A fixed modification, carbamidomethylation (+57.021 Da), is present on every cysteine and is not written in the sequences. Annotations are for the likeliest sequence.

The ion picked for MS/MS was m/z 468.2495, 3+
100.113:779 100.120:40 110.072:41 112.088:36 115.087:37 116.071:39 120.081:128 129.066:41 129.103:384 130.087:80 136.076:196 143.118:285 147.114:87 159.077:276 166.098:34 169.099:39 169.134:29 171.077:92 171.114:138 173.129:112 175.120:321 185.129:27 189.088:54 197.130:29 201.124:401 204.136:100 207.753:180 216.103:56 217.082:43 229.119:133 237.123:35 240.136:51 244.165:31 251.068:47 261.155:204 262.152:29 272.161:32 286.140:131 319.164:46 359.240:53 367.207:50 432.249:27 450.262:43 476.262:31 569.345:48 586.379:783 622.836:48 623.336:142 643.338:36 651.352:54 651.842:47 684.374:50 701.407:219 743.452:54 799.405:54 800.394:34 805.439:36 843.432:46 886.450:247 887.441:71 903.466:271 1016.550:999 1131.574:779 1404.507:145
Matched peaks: 175.120 (y1+ +R), 359.240 (y3+ +AL), 586.379 (y5+ +AR), 701.407 (y6+ +D), 903.466 (y8+ +SD), 1016.550 (y9+ +I), 1131.574 (y10+ +D), 622.836 (y11++ +L), 651.352 (y12++ +G), 159.077 (b2+ +TG), 272.161 (b3+ +L), 569.345 (y5-NH3+), 684.374 (y6-NH3+), 799.405 (y7-NH3+), 886.450 (y8-NH3+), 244.165 (a3+), 143.118 (GL-CO internal), 171.114 (GL internal), 173.129 (IS-CO internal), 185.129 (AL internal), 201.124 (IS internal), 229.119 (LD internal), 286.140 (GLD internal), 112.088 (immonium R-NH3)
ID: TGLDISDDARALR (prob. 0.99)
Mods: none | Formula: C57H99N19O22 | Share of listed intensity explained: 60% | Backbone bonds with an ion: 9 of 12 | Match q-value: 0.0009

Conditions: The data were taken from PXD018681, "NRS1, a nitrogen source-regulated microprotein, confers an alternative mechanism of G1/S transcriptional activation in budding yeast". The sample was sourced from Saccharomyces cerevisiae. Sample conditions: strain: S288C (BY4741); material: cells; extract: anti-MYC immunoprecipitate. Proteolytic enzyme: trypsin. The spectra were recorded on Q Exactive HF.